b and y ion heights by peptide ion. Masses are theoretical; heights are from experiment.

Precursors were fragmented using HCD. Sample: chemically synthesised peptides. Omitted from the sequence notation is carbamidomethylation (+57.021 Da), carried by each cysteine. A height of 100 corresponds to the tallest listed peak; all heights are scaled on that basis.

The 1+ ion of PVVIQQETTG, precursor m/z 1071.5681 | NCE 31
```text
197.13	49 [b2]
296.20	100 [b3]
409.28	30 [b4]
537.34	30 [b5]
665.40	19 [b6]
794.44	22 [b7]
895.49	9 [b8]
996.54	6 [b9]
```

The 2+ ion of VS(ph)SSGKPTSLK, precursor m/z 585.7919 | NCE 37
```text
147.11	31 [y1]
260.20	8 [y2]
267.07	1 [b2]
337.22	1 [y6++]
347.23	10 [y3]
365.73	3 [y7++]
409.24	11 [y8++]
448.28	4 [y4]
452.76	4 [y9++]
545.33	100 [y5]
673.42	7 [y6]
730.45	19 [y7]
817.48	20 [y8]
904.51	5 [y9]
```

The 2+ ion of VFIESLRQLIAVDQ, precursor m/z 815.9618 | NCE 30
```text
147.08	34 [y1]
247.14	20 [b2]
262.10	100 [y2]
360.23	5 [b3]
361.17	11 [y3]
432.21	15 [y4]
487.28	19 [b8++]
489.27	3 [b4]
543.82	16 [b9++]
545.29	4 [y5]
600.36	6 [b10++]
635.88	2 [b11++]
845.49	8 [b7]
942.54	5 [y8]
973.55	15 [b8]
1086.63	28 [b9]
1142.65	5 [y10]
1199.71	45 [b10]
1270.75	40 [b11]
1369.82	37 [b12]
1384.78	4 [y12]
1484.85	12 [b13]
```

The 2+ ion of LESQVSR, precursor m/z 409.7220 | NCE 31
```text
175.12	11 [y1]
243.13	22 [b2]
262.15	7 [y2]
361.22	12 [y3]
489.28	9 [y4]
576.31	100 [y5]
705.35	38 [y6]
```

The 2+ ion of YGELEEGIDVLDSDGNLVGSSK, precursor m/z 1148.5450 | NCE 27
```text
147.11	5 [y1]
221.09	10 [b2]
234.14	13 [y2]
321.18	13 [y3]
350.13	49 [b3]
378.20	100 [y4]
463.22	25 [b4]
477.27	35 [y5]
590.35	12 [y6]
592.26	28 [b5]
704.39	6 [y7]
721.30	30 [b6]
761.42	34 [y8]
778.33	21 [b7]
852.92	3 [y17++]
876.44	15 [y9]
891.41	37 [b8]
917.44	4 [y18++]
963.47	42 [y10]
973.98	6 [y19++]
1006.44	25 [b9]
1038.50	1 [y20++]
1078.50	77 [y11]
1105.50	28 [b10]
1191.59	98 [y12]
1218.59	13 [b11]
1290.65	32 [y13]
1333.62	11 [b12]
1405.68	94 [y14]
1420.65	2 [b13]
1518.76	14 [y15]
1535.67	5 [b14]
1575.79	50 [y16]
1592.70	1 [b15]
1704.83	24 [y17]
1819.82	3 [b17]
1833.87	13 [y18]
1918.89	4 [b18]
```

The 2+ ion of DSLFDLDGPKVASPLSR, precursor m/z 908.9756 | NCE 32
```text
175.12	12 [y1]
203.07	10 [b2]
316.15	27 [b3]
463.22	10 [b4]
472.29	27 [y4]
506.30	31 [y10++]
559.32	22 [y5]
563.81	11 [y11++]
578.25	21 [b5]
620.36	41 [y12++]
630.36	54 [y6]
677.87	21 [y13++]
691.33	3 [b6]
729.43	25 [y7]
751.40	31 [y14++]
806.36	4 [b7]
807.95	13 [y15++]
851.46	28 [y16++]
857.52	7 [y8]
954.57	33 [y9]
1011.59	100 [y10]
1126.62	47 [y11]
1187.59	5 [b11]
1239.71	13 [y12]
1354.73	16 [y13]
1501.80	4 [y14]
```

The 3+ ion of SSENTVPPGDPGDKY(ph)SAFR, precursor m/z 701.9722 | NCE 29
```text
175.07	2 [b2]
175.12	2 [y1]
418.16	2 [b4]
519.20	4 [b5]
560.74	20 [y9++]
618.27	3 [b6]
646.77	3 [y11++]
695.30	14 [y12++]
743.82	100 [y13++]
793.36	7 [y14++]
851.38	3 [y6]
1120.48	17 [y9]
1292.53	1 [y11]
1389.58	1 [y12]
```

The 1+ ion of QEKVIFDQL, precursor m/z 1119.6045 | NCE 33
```text
258.11	20 [b2]
260.16	9 [y2]
375.19	9 [y3]
386.20	20 [b3]
485.27	100 [b4]
522.26	10 [y4]
598.36	42 [b5]
635.34	7 [y5]
745.42	11 [b6]
860.45	17 [b7]
862.50	20 [y7]
988.51	8 [b8]
```

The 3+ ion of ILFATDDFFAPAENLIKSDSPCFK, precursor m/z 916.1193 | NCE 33
```text
147.11	7 [y1]
227.18	100 [b2]
276.14	1 [y4++]
294.18	15 [y2]
374.24	27 [b3]
445.28	5 [b4]
454.21	8 [y3]
484.73	3 [y8++]
551.26	37 [y4]
638.30	38 [y5]
654.83	2 [y11++]
719.36	5 [y12++]
753.32	10 [y6]
754.87	3 [y13++]
776.38	2 [b7]
803.40	66 [y14++]
838.92	28 [y15++]
840.36	38 [y7]
912.45	10 [y16++]
968.45	49 [y8]
985.99	4 [y17++]
1043.50	3 [y18++]
1081.53	22 [y9]
1101.01	2 [y19++]
1151.54	3 [y20++]
1187.06	2 [y21++]
1194.62	8 [y10]
1308.66	11 [y11]
1309.65	7 [b12]
1437.70	5 [y12]
1438.69	4 [b13]
1508.74	5 [y13]
1605.79	42 [y14]
1676.83	9 [y15]
1823.90	3 [y16]
```

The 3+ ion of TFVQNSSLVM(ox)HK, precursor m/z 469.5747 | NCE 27
```text
147.11	5 [y1]
249.12	57 [b2]
265.64	3 [y4++]
284.17	11 [y2]
322.18	3 [y5++]
348.19	6 [b3]
365.70	3 [y6++]
409.22	6 [y7++]
431.21	17 [y3]
476.25	4 [b4]
530.28	59 [y4]
579.80	100 [y10++]
590.29	4 [b5]
643.36	18 [y5]
653.33	14 [y11++]
677.33	2 [b6]
730.39	19 [y6]
764.36	1 [b7]
817.42	15 [y7]
931.47	44 [y8]
1059.53	3 [y9]
```

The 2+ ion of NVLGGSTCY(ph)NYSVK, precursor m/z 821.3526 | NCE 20
```text
147.11	5 [y1]
214.12	31 [b2]
327.20	27 [b3]
333.21	5 [y3]
384.22	6 [b4]
441.25	4 [b5]
528.28	6 [b6]
658.25	9 [y11++]
714.80	100 [y12++]
764.33	5 [y13++]
853.35	4 [y6]
1013.38	9 [y7]
1114.43	11 [y8]
1201.46	9 [y9]
1258.48	14 [y10]
1309.49	4 [b11]
1315.50	54 [y11]
1428.59	15 [y12]
```

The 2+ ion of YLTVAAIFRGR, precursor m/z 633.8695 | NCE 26
```text
175.12	17 [y1]
232.14	20 [y2]
277.15	99 [b2]
378.20	59 [b3]
445.27	17 [y8++]
495.80	100 [y9++]
648.39	18 [y5]
719.43	50 [y6]
790.47	68 [y7]
889.54	19 [y8]
990.58	52 [y9]
1092.62	20 [b10]
```

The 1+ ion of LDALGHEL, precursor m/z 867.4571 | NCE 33
```text
229.12	21 [b2]
300.16	45 [b3]
398.20	100 [y3]
455.22	63 [y4]
568.31	17 [y5]
607.32	56 [b6]
639.35	30 [y6]
736.36	62 [b7]
754.37	28 [y7]
```

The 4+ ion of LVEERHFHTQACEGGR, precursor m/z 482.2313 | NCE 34
```text
175.12	19 [y1]
213.16	17 [b2]
232.14	9 [y2]
289.16	100 [y3]
289.62	6 [y5++]
325.14	2 [y6++]
418.20	82 [y4]
426.55	3 [b10+++]
439.69	5 [y8++]
450.23	9 [b11+++]
456.24	2 [b7++]
471.24	3 [b4]
485.89	3 [y12+++]
508.22	10 [y9++]
524.77	19 [b8++]
528.91	13 [y13+++]
571.92	48 [y14+++]
575.29	15 [b9++]
578.24	58 [y5]
604.94	59 [y15+++]
627.35	6 [b5]
639.32	38 [b10++]
649.27	58 [y6]
650.29	19 [y11++]
674.84	32 [b11++]
754.86	3 [b12++]
764.40	8 [b6]
777.33	24 [y7]
792.86	5 [y13++]
857.38	5 [y14++]
878.38	31 [y8]
911.47	14 [b7]
1015.44	2 [y9]
1048.53	4 [b8]
```